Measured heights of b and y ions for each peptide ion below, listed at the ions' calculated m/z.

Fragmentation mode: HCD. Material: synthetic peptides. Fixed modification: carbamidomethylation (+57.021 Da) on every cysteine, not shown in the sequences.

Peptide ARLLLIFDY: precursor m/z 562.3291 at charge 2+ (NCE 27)
182.081 49 y1
297.108 48 y2
340.745 1 b6 2+
341.230 1 b3
414.279 1 b7 2+
444.177 16 y3
454.314 9 b4
557.261 2 y4
567.398 39 b5
680.482 100 b6
827.550 60 b7
942.577 68 b8

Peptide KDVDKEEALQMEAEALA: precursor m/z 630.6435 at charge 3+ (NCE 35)
203.139 100 y2
244.129 19 b2
274.176 4 y3
343.198 16 b3
458.225 31 b4
514.767 17 b9 2+
578.796 57 b10 2+
586.320 15 b5
603.298 5 y6
644.316 46 b11 2+
708.837 69 b12 2+
715.362 9 b6
716.853 2 y13 2+
744.356 76 b13 2+
808.877 48 b14 2+
844.396 33 b15 2+
844.405 33 b7
915.442 20 b8
1028.526 24 b9
1046.519 5 y10
1156.584 14 b10
1287.625 3 b11

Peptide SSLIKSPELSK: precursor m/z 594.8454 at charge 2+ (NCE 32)
147.113 22 y1
175.071 13 b2
234.145 37 y2
288.155 68 b3
347.229 19 y3
357.213 1 b7 2+
394.729 9 y7 2+
401.239 18 b4
421.735 1 b8 2+
451.271 14 y8 2+
476.271 3 y4
478.277 1 b9 2+
507.813 26 y9 2+
521.793 1 b10 2+
529.334 4 b5
551.329 18 y10 2+
573.324 36 y5
616.366 15 b6
660.356 82 y6
713.419 1 b7
788.451 100 y7
842.462 13 b8
901.535 40 y8
955.546 8 b9
1014.619 8 y9
1042.578 4 b10
1101.651 1 y10

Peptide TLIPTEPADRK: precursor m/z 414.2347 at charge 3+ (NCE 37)
147.113 3 y1
152.111 2 y2 2+
215.139 63 b2
293.669 14 y5 2+
303.214 28 y2
328.223 5 b3
358.190 1 y6 2+
408.714 1 y7 2+
418.241 6 y3
457.241 10 y8 2+
489.278 17 y4
586.331 100 y5
715.373 21 y6
816.421 34 y7
913.474 6 y8